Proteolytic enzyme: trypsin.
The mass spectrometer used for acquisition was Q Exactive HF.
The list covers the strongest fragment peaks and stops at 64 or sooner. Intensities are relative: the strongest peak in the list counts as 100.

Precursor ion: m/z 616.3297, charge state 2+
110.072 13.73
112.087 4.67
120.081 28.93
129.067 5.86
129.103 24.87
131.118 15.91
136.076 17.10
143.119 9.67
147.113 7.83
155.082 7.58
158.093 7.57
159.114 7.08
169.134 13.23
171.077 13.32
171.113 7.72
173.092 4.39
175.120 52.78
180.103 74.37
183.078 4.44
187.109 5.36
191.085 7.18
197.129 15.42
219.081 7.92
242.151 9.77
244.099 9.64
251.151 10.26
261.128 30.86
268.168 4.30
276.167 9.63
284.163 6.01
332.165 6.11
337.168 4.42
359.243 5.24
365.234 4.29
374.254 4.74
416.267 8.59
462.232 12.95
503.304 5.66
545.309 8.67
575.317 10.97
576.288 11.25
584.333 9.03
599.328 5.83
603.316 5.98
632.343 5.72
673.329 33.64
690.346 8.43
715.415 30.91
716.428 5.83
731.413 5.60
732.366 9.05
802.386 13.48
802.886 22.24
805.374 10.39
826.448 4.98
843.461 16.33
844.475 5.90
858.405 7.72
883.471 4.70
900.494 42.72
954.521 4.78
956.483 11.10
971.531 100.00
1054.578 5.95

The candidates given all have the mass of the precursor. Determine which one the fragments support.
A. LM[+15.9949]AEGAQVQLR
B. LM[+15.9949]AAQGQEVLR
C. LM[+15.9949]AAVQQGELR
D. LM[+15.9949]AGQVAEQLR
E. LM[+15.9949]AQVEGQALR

D, which is LM[+15.9949]AGQVAEQLR.

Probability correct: 99%
Ions assigned:
112.09: imm R-NH3
158.09: y_1-NH3
175.12: y_1
197.13: b_2-CH4SO
261.13: b_2
268.17: b_3-CH4SO
332.17: b_3
416.27: y_3
545.31: y_4
584.33: prec-CH4SO++
715.42: y_6
826.45: y_7-NH3
883.47: y_8-NH3
900.49: y_8
971.53: y_9